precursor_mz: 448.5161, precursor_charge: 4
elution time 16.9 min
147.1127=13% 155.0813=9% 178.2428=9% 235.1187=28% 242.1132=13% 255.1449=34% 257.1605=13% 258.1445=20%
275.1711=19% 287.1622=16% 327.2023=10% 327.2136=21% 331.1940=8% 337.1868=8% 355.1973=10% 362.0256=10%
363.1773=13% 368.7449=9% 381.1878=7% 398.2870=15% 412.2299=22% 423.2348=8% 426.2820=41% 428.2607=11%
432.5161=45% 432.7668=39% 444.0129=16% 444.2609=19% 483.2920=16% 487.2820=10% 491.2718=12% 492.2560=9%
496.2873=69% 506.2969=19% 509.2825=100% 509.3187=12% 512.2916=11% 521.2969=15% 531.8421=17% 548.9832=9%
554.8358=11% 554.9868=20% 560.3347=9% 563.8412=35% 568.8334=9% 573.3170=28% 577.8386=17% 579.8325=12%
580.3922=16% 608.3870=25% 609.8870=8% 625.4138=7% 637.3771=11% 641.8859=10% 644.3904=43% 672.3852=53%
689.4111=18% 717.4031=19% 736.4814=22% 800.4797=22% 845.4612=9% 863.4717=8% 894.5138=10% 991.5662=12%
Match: RGLVM[Oxidation]VKPGSIKPHQK
Posterior probability: 99%
Elemental formula: C79H139N25O20S; Bond coverage: 12 of 15; From protein: Elongation factor Tu, mitochondrial (TUFM, P49411); Position in protein: 339-354; Precursor neutral mass: 1790.035 Da
Peak assignments: 147.1127 is y(1), 275.1711 is y(2), 412.2299 is y(3), 509.2825 is y(4), 255.1449 is y(4)++, 637.3771 is y(5), 894.5138 is y(8), 991.5662 is y(9), 496.2873 is y(9)++, 331.1940 is y(9)+++, 560.3347 is y(10)++, 327.2136 is b(3), 426.2820 is b(4), 573.3170 is b(5), 287.1622 is b(5)++, 672.3852 is b(6), 800.4797 is b(7), 521.2969 is b(10)++, 577.8386 is b(11)++, 641.8859 is b(12)++, 428.2607 is b(12)+++, 506.2969 is b(14)+++, 548.9832 is b(15)+++, 257.1605 is y(2)-H2O, 258.1445 is y(2)-NH3, 491.2718 is y(4)-H2O, 492.2560 is y(4)-NH3, 487.2820 is y(9)-H2O++, 509.3187 is b(5)-CH4SO, 608.3870 is b(6)-CH4SO, 736.4814 is b(7)-CH4SO, 512.2916 is b(10)-H2O++, 568.8334 is b(11)-H2O++, 398.2870 is a(4), 644.3904 is a(6), 432.5161 is parent-CH4SO++++, 444.0129 is parent-H2O++++, 444.2609 is parent-NH3++++, 155.0813 is int. PG, 235.1187 is int. PH, 242.1132 is int. PGS, 355.1973 is int. PGSI, 363.1773 is int. PHQ, 483.2920 is int. PGSIK, 432.7668 is parent-CH4SO++++ 13C

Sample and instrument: Taxon: Homo sapiens. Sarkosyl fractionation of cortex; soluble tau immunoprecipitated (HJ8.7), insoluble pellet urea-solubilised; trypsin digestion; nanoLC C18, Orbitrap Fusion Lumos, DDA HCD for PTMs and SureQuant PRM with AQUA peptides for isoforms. Recorded for this sample: material: post mortem brain cortex. Proteolysis was carried out with trypsin. The mass spectrometer used was Orbitrap Fusion Lumos, with HCD as the fragmentation method.